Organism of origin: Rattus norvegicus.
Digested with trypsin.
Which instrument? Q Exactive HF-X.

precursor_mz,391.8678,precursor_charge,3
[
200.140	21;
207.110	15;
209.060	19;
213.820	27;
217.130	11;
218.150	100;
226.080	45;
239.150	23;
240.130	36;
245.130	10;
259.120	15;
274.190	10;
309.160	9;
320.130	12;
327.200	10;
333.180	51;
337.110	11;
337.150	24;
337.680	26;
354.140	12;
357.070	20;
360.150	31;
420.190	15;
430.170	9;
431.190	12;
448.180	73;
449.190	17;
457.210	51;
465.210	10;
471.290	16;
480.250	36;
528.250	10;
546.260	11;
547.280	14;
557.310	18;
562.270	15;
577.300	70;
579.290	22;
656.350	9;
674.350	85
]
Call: ENQKPPFDAK - 0.99
Modifications: none; Monoisotopic mass: 1172.5826 Da; Error: -0.9 ppm; Intensity explained: 53%; Bond coverage: 5 of 9; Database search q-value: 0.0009; Protein: NADPH--cytochrome P450 reductase (Por, P00388); Residues: 270-279; Protein's organism: Rattus norvegicus; Cleavage: one end was not made by the enzyme
Labelled peaks: y2-H2O 200.140, y2 218.150, b2-H2O 226.080, PF internal 245.130, y3 333.180, y6++ 337.680, b3-H2O 354.140, PPFD internal 457.210, y4 480.250, PPFDA internal 528.250, y5 577.300, b5-H2O 579.290, y6-H2O 656.350, y6 674.350